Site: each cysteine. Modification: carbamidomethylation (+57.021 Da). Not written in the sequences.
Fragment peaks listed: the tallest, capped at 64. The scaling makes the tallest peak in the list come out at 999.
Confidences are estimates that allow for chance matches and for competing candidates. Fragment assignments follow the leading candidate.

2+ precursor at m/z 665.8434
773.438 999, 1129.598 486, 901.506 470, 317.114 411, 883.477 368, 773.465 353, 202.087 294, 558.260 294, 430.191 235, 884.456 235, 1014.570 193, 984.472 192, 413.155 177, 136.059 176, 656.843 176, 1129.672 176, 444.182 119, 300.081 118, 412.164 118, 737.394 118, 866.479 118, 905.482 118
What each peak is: 773.438 [y7] | 1129.598 [y10] | 901.506 [y8] | 317.114 [b3] | 883.477 [y8-H2O] | 558.260 [b5] | 430.191 [b4] | 884.456 [y8-NH3] | 1014.570 [y9] | 984.472 [b9] | 656.843 [p-H2O^2+] | 300.081 [b3-NH3]
Putative peptide: NSDIQPTVESLK [90%]
Modified residues: none | Monoisotopic mass: 1329.6776 Da | Error: -4.0 ppm | Share of listed intensity explained: 70% | Bonds covered: 5 of 11 | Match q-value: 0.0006 | From protein: Histidine-binding periplasmic protein (hisJ, P0AEU2) | Organism: Escherichia coli | Residues whose order the peaks leave open: N1-S2, P6-E9, S10-K12

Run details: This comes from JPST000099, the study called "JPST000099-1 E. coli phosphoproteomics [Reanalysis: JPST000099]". Sample species: Escherichia coli. The digest was prepared with trypsin. The instrument was TripleTOF 5600.